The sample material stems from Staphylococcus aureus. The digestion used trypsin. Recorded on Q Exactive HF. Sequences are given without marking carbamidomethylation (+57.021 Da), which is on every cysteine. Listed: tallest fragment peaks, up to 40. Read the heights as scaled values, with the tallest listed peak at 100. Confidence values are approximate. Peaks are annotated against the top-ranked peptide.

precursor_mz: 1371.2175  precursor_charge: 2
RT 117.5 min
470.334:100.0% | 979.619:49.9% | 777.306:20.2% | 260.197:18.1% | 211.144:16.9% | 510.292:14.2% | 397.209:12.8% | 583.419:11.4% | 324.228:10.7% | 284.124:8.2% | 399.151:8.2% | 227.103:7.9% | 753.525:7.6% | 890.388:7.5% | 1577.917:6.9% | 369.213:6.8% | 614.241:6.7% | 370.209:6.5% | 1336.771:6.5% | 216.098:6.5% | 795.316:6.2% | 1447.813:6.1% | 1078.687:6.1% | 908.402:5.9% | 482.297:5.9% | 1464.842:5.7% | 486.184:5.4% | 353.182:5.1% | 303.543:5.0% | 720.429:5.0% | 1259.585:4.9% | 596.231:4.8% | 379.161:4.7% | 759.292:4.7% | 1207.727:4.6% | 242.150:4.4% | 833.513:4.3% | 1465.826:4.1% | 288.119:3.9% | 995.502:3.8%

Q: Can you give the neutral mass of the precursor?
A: The value is 2740.420 Da, the product of (m/z − 1.00728) and 2.

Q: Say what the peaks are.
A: y4 (470.334), y9 (979.619), b7-H2O (777.306), y2 (260.197), int IP (211.144), int PEGLI (510.292), int PEGL (397.209), y5 (583.419), int LIP (324.228), int PEG (284.124), b4-H2O (399.151), int PE (227.103), y7 (753.525), b8-H2O (890.388), y14 (1577.917), b6-H2O (614.241), int LQQ (370.209), y12 (1336.771), int SQ (216.098), b7 (795.316), y13-NH3 (1447.813), y10 (1078.687), b8 (908.402), y13 (1464.842), b5-H2O (486.184), b11-H2O (1259.585), int SQY (379.161), y11 (1207.727), int LQ (242.150), b3 (288.119)

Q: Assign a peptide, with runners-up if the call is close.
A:
1) ETGESQYLQQLQEEVPEGLIPLLK, probability 99%

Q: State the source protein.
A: DNA polymerase beta (TMSFP482_10290, A0A5S9C473), residues 69 to 92; it is shared, with other genes numbering 4.